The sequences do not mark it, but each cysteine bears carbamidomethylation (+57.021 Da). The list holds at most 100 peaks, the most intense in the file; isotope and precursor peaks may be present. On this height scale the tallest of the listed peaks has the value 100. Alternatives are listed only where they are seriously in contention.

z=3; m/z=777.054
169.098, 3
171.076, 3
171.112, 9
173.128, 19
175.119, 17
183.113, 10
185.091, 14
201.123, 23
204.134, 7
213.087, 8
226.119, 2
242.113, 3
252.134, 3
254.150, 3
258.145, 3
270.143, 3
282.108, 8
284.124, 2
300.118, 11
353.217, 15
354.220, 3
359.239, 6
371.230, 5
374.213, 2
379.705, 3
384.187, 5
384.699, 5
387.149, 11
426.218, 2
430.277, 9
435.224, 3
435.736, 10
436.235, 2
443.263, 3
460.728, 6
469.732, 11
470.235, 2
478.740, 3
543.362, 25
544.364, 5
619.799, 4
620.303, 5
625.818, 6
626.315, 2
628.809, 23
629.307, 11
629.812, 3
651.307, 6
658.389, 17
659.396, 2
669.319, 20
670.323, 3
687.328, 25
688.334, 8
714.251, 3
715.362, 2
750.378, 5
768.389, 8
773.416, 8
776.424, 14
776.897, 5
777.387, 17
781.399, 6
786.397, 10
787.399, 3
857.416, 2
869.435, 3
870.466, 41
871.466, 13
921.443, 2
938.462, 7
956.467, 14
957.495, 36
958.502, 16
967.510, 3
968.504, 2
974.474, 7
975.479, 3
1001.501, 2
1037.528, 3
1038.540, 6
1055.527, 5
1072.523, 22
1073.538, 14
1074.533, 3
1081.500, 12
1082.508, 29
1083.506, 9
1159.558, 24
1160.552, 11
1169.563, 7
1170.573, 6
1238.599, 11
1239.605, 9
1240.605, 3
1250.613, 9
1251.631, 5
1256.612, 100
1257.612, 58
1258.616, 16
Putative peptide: EDKGTGVVTSVPSDSPDDIAALR
How sure: near certain, 98%
Modifications: none; Bonds covered: 14 of 22; Stretches of unproven order: E1-V7, T9-S10, A21-L22
What each peak is: 175.119 [y1+] | 359.239 [y3+] | 430.277 [y4+] | 543.362 [y5+] | 658.389 [y6+] | 773.416 [y7+] | 870.466 [y8+] | 435.736 [y8++] | 957.495 [y9+] | 1072.523 [y10+] | 1159.558 [y11+] | 1256.612 [y12+] | 628.809 [y12++] | 687.328 [b7+] | 786.397 [b8+] | 974.474 [b10+] | 1238.599 [y12-H2O+] | 619.799 [y12-H2O++] | 669.319 [b7-H2O+] | 768.389 [b8-H2O+] | 384.699 [b8-H2O++] | 869.435 [b9-H2O+] | 435.224 [b9-H2O++] | 956.467 [b10-H2O+] | 478.740 [b10-H2O++] | 1055.527 [b11-H2O+] | 173.128 [internal-VT-CO] | 183.113 [internal-VT-H2O] | 185.091 [internal-PS] | 201.123 [internal-VT] | 213.087 [internal-PD] | 258.145 [internal-TGV] | 282.108 [internal-PSD-H2O] | 300.118 [internal-PSD] | 387.149 [internal-PSDS] | 436.235 [y8++ 13C] | 544.364 [y5+ 13C] | 620.303 [y12-H2O++ 13C] | 629.307 [y12++ 13C] | 629.812 [y12++ 13C2] | 659.396 [y6+ 13C] | 670.323 [b7-H2O+ 13C] | 688.334 [b7+ 13C] | 787.399 [b8+ 13C] | 871.466 [y8+ 13C] | 958.502 [y9+ 13C] | 975.479 [b10+ 13C] | 1160.552 [y11+ 13C] | 1239.605 [y12-H2O+ 13C] | 1240.605 [y12-H2O+ 13C2] | 1257.612 [y12+ 13C] | 1258.616 [y12+ 13C2]

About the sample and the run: The sample derives from Homo sapiens. Conditions of this sample: strain: UM-UC-3; material: cultured cells; genotype: HDAC5 overexpression (lentiviral); health: urothelial carcinoma; medium: DMEM GlutaMAX with 10% fetal calf serum. Enzyme used for proteolysis: trypsin. Acquisition: HCD on Q Exactive.